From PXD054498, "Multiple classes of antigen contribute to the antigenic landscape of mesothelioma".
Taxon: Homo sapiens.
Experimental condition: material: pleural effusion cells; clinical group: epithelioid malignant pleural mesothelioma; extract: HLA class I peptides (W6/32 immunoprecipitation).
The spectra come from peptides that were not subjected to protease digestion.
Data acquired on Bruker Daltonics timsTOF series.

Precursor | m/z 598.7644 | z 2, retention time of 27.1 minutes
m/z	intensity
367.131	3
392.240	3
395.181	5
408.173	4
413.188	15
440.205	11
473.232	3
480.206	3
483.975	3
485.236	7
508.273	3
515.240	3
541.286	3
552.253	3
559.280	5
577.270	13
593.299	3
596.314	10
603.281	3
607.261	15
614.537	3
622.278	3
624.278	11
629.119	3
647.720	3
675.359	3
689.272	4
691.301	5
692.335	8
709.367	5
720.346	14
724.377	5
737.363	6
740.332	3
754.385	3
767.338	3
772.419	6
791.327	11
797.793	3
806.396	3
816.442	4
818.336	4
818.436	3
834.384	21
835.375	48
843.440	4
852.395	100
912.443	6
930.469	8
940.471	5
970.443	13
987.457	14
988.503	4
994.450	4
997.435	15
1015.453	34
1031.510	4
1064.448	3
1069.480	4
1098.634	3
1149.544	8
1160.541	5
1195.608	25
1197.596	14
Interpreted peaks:
ion	m/z
b3	413.188
b5	624.278
b6	737.363
b7	852.395
b8	1015.453
b3-H2O	395.181
b5-NH3	607.261
b6-NH3	720.346
b7-H2O	834.384
b7-NH3	835.375
b8-H2O	997.435
a6	709.367
a8	987.457
int PNLD	440.205
First choice: QFHPNLDYY (99%)
PTMs: none; Chemical formula: C57H73N13O16; Monoisotopic mass: 1195.5298 Da; Precursor error: -13.0 ppm; Explained intensity: 55%; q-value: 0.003; From protein: TBC1 domain family member 5 (TBC1D5, Q92609); Neutral mass: 1195.514 Da; Order not shown by the fragments: Q1-H3, P4-N5